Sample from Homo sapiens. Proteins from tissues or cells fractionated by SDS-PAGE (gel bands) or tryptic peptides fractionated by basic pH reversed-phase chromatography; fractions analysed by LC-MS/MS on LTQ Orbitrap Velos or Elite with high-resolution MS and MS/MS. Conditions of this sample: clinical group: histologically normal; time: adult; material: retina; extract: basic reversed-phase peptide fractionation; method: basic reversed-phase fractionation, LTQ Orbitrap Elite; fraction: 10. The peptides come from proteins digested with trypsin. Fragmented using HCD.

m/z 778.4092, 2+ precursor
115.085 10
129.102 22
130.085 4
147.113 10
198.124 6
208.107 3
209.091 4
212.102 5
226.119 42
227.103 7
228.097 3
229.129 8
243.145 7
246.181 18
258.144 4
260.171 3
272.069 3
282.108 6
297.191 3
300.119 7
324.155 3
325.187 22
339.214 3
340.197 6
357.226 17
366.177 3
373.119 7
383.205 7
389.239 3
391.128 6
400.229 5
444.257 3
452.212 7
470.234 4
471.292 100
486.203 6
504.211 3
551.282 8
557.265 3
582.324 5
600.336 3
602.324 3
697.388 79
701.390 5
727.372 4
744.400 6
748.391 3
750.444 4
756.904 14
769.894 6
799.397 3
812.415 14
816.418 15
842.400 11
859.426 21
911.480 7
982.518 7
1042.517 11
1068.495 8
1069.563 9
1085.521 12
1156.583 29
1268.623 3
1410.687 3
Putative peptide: KNR[+0.9840]SSAVDPEPQVK (confidence 60%); else KN[+0.9840]RSSAVDPEPQVK (confidence 40%)
The doubt is over which residue is modified.
Protein's organism: Homo sapiens | Neutral mass: 1554.804 Da
Peak labels (first sequence):
* 471.292 = y4+
* 697.388 = y6+
* 226.119 = b2-NH3+
* 1156.583 = y11+
* 325.187 = int PQV
* 129.102 = y1-H2O+
* 859.426 = b8+
* 246.181 = y2+
* 812.415 = y7+
* 1085.521 = b10+
* 842.400 = b8-NH3+
* 147.113 = y1+
* 1068.495 = b10-NH3+
* 551.282 = int PEPQV
* 911.480 = y8+
* 982.518 = y9+
* 243.145 = b2+
* 227.103 = int PE
* 383.205 = b3-NH3+
* 452.212 = int PEPQ
* 769.894 = parent-NH3++
* 744.400 = b7+
* 582.324 = y5-H2O+
* 400.229 = b3+
* 727.372 = b7-NH3+
* 130.085 = y1-NH3+
* 470.234 = b4-NH3+
* 209.091 = int PE-H2O
* 258.144 = int SAV
* 324.155 = int PEP
* 557.265 = b5-NH3+
* 1410.687 = y13-NH3+
* 600.336 = y5+